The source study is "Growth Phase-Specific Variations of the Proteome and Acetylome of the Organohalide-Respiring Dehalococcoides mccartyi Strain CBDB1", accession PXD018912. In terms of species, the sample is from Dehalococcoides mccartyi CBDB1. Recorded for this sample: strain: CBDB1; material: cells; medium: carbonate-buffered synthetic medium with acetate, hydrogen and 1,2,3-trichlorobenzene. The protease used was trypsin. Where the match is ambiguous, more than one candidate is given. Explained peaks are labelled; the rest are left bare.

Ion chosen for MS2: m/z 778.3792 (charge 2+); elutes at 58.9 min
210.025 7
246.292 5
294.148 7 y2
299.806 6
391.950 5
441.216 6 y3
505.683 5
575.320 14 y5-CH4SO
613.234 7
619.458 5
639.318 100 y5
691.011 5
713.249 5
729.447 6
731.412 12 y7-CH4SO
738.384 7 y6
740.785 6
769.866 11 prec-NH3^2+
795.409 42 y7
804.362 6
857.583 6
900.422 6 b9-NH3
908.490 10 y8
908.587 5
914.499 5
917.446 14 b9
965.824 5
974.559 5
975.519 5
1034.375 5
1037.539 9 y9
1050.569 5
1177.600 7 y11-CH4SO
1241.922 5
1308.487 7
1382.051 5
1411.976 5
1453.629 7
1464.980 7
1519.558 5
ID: LSNGM[+15.9949]EIGVPTFM[+15.9949]K
Match confidence: confident, 99%
Modified residues: oxidation on M5 and oxidation on M13; Elemental formula: C67H110N16O22S2; Matched intensity: 62%; Bonds covered: 7 of 13; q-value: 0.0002; Order not shown by the fragments: L1-M5, P10-T11, M13-K14